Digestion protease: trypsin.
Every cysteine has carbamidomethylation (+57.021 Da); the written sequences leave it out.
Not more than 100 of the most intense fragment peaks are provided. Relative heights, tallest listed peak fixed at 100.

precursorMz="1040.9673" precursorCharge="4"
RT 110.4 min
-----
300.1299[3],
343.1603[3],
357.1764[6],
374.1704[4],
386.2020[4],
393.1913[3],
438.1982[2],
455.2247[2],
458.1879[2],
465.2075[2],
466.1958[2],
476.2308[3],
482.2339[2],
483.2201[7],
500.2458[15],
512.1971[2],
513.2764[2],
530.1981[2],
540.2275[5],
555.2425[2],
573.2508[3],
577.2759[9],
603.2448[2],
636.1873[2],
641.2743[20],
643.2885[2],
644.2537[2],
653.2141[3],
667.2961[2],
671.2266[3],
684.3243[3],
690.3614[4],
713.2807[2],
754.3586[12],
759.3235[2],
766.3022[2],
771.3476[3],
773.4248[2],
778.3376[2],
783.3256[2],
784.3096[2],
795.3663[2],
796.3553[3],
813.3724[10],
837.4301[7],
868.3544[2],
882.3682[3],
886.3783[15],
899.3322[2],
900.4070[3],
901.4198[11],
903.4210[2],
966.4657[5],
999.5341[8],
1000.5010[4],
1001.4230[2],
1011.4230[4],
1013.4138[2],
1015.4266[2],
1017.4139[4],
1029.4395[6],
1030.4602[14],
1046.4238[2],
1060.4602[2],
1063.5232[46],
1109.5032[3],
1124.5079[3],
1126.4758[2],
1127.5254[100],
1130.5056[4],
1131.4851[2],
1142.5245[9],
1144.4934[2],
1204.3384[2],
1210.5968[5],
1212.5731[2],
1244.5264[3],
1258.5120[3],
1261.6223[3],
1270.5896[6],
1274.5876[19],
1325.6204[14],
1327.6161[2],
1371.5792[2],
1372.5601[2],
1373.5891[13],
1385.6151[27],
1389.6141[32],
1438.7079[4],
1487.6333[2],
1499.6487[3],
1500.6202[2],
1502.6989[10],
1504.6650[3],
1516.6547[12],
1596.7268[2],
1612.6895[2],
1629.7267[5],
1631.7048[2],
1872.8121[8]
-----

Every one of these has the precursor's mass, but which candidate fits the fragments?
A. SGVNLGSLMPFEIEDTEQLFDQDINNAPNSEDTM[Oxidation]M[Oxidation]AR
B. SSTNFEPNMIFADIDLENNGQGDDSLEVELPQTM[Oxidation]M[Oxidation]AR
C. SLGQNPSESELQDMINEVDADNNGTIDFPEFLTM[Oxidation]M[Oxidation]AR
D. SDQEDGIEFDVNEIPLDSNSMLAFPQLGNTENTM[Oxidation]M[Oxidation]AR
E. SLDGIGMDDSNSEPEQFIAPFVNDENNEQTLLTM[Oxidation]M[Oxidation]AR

Answer: C
Match counts for b and y ions: 3 for A, 3 for B, 22 for C, 3 for D and 4 for E.

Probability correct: 99%
What each peak is:
internal GQN: 300.13
internal NEV: 343.16
internal LQD: 357.18
internal FPE: 374.17
b4: 386.20
y3: 393.19
internal NEVD: 458.19
y4-CH4SO: 476.23
b5-H2O: 482.23
b5-NH3: 483.22
b5: 500.25
y4: 540.23
y5-CH4SO: 577.28
y5: 641.27
internal PSESEL: 643.29
b7-NH3: 667.30
b7: 684.32
y6-CH4SO: 690.36
y6: 754.36
b8-H2O: 795.37
b8-NH3: 796.36
b8: 813.37
y7-CH4SO: 837.43
b9: 900.41
y7: 901.42
y8-CH4SO: 966.47
b10-H2O: 1011.42
b10: 1029.44
y8: 1030.46
y9-CH4SO: 1063.52
y9-H2O: 1109.50
b11-H2O: 1124.51
y9: 1127.53
b11: 1142.52
y10-CH4SO: 1210.60
b12: 1270.59
y10: 1274.59
y11-CH4SO: 1325.62
b13: 1385.62
y11: 1389.61
y12-CH4SO: 1438.71
y12: 1502.70
b14: 1516.65
b15: 1629.73
b17: 1872.81